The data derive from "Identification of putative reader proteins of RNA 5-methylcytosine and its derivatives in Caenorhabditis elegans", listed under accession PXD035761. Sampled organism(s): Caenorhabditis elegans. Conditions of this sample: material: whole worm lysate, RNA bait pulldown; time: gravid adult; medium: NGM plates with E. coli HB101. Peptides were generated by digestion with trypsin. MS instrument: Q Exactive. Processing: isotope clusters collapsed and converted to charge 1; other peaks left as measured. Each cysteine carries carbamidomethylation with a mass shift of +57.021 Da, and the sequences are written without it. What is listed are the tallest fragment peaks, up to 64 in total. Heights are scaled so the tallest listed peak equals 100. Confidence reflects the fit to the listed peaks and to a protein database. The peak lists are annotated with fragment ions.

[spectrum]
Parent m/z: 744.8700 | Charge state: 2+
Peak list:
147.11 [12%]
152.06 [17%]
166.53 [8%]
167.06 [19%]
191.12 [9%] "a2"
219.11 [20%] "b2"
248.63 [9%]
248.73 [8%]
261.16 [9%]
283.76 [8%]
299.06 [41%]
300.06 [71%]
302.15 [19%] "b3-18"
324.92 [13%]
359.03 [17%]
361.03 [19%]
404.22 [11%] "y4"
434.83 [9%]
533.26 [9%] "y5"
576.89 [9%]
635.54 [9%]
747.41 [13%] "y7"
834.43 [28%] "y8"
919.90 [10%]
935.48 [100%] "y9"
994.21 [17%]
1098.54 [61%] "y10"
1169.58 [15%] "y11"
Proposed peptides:
1. FATAYTSTIEGTAR (firm, 99%)
Calculated monoisotopic mass: 1487.7256 Da
Matched intensity: 48%
Taxon: Caenorhabditis elegans
Neutral mass: 1487.725 Da
Order taken from the database: F1-A2, T8-I9, G11-R14